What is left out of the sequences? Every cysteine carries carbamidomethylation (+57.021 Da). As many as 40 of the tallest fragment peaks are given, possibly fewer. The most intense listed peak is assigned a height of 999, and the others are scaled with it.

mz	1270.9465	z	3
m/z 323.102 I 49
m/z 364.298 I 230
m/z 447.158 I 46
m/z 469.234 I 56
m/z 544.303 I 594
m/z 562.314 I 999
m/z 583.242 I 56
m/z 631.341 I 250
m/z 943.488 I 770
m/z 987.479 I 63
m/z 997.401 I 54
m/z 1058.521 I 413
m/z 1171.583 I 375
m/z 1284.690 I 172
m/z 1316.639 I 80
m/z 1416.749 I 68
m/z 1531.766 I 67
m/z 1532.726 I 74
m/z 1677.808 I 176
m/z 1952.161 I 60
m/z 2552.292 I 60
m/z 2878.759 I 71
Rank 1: FGVFNYSPFRTPYTPNSQYQMLLDPTNPSAGTAK via the M+1 peak, 50%
Measured neutral mass: 3809.818 Da (M+1 peak)
Assignments: 631.34 y7 | 943.49 y10 | 1058.52 y11 | 1171.58 y12 | 1284.69 y13 | 1316.64 b11 | 1677.81 b14 | 1532.73 y28-H2O++

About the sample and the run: The sample comes from Homo sapiens. Recorded for this sample: strain: U2OS; treatment: untreated; time: 0 h; extract: His10-SUMO-2 conjugate purification (denaturing). The protease used was trypsin. The fragmentation method was HCD.